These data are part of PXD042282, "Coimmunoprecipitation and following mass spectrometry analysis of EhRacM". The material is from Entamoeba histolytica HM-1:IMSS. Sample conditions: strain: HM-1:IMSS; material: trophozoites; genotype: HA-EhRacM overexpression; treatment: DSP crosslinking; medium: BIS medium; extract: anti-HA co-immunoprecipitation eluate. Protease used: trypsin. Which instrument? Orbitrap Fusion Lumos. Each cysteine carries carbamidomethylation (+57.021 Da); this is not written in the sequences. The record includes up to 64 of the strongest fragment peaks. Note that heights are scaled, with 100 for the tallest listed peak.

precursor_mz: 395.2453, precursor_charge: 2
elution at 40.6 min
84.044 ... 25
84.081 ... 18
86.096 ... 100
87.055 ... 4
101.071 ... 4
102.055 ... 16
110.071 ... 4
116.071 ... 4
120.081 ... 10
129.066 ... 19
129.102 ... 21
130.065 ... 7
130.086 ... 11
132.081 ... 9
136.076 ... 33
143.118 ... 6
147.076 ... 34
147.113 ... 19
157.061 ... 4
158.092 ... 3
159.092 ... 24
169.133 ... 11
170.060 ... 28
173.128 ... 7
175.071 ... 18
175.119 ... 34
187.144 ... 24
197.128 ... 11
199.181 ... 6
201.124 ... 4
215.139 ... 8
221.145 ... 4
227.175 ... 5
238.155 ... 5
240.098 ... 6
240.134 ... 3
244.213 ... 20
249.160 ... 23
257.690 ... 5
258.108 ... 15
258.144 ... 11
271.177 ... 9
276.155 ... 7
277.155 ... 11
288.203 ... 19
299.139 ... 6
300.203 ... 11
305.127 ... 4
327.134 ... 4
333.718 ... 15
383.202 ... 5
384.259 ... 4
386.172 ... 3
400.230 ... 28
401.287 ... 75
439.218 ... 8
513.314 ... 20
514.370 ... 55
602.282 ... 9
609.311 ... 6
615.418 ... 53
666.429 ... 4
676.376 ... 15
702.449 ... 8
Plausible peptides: {"SSTIILR": "medium", "SSTLLLR": "very low"}
Ions assigned, taking the likeliest candidate: 86.096 (Imm-L/I), 147.076 (a2), 157.061 (b2-18), 158.092 (y1-17), 175.071 (b2), 175.119 (y1), 187.144 (internal TI-28), 197.128 (internal TI-18), 199.181 (internal II-28), 215.139 (internal TI), 227.175 (internal II), 257.690 (y4^2), 258.108 (b3-18), 271.177 (y2-17), 288.203 (y2), 384.259 (y3-17), 401.287 (y3), 514.370 (y4), 615.418 (y5), 702.449 (y6)